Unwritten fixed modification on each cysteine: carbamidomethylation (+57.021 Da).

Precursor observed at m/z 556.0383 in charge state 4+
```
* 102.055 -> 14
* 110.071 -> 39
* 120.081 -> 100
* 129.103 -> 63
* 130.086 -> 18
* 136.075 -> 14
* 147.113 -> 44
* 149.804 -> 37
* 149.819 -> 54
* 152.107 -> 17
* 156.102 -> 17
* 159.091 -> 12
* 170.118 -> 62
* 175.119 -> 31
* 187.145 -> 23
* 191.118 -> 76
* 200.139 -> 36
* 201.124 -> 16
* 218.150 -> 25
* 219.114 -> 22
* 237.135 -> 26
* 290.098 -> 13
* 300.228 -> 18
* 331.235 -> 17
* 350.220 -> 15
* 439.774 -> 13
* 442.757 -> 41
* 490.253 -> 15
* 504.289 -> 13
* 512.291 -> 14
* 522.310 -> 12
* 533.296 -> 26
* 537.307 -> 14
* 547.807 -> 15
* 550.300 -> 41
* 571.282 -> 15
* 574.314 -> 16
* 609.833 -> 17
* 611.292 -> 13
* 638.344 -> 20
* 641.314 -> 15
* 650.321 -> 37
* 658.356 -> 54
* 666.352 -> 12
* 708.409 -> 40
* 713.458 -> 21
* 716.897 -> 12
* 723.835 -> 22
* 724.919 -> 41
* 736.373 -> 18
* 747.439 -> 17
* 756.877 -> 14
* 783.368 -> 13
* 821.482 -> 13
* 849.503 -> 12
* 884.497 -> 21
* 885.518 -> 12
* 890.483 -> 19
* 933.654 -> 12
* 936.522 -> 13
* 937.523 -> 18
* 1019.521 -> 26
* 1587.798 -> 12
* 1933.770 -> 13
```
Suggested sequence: VHLAEPSGDPAKECK(hib)EIVR (moderate)
Neutral mass: 2220.124 Da
Peaks accounted for: imm E 102.055, imm H 110.071, y1 175.119, b2 237.135, b3 350.220, b5 550.300, y8++ 574.314, y9++ 609.833, y10++ 658.356, y6 890.483, y7 1019.521

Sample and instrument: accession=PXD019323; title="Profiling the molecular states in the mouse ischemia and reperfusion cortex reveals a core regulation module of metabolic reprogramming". Taxon: Mus musculus. Cleavage enzyme: trypsin. Acquisition details: instrument Q Exactive Plus, fragmentation HCD.